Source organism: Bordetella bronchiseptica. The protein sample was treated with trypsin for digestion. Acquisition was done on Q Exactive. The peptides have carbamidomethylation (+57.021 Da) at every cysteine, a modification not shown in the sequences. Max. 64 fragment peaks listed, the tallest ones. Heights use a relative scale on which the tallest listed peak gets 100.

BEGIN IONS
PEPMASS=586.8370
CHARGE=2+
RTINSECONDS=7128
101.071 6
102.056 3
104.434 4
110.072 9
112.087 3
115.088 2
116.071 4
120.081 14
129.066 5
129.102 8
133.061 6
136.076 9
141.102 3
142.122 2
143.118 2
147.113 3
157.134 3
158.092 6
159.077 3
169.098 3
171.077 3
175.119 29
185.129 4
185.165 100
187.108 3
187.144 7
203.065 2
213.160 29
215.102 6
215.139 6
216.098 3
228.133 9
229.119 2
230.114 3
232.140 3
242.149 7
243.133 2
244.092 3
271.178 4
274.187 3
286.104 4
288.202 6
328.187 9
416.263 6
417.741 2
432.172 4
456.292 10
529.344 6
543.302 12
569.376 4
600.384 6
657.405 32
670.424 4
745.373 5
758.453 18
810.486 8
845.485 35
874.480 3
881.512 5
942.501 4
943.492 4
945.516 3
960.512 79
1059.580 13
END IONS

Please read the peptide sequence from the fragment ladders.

The neutral mass is 1171.659 Da for the 2+ precursor at m/z 586.8370.

Take water plus a proton (19.018) as the start and read the y series from the C-terminus:
y1 175.119: +156.101 = R
y2 288.202: +113.083 = L/I
y3 416.263: +128.061 = Q
y4 529.344: +113.081 = L/I
y5 600.384: +71.040 = A
y6 657.405: +57.021 = G
y7 758.453: +101.048 = T
y8 845.485: +87.032 = S
y9 960.512: +115.027 = D
y10 1059.580: +99.068 = V
Subtracting the last y ion from MH+: 113.09 = L/I

The b ladder begins at 1.007 (a proton) and is read from the N-terminus:
b2 213.160: +212.153 = possibly L/I + V (order not shown)
b3 328.187: +115.027 = D

Answer: the peptide is IVDSTGALQLR, with calculated mass 1171.656 Da. Telling L from I takes more than these masses.

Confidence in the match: near certain, 99%
Matched peaks:
101.071 → imm. Q
112.087 → imm. R-NH3
129.066 → internal GA
157.134 → internal AL-CO
158.092 → y1-NH3
159.077 → internal TG
175.119 → y1
185.129 → internal AL
185.165 → a2
187.108 → internal VD-CO
203.065 → internal DS
213.160 → b2
215.102 → internal VD
230.114 → internal TGA
242.149 → internal LQ
271.178 → y2-NH3
288.202 → y2
328.187 → b3
416.263 → y3
529.344 → y4
600.384 → y5
657.405 → y6
758.453 → y7
845.485 → y8
942.501 → y9-H2O
943.492 → y9-NH3
960.512 → y9
1059.580 → y10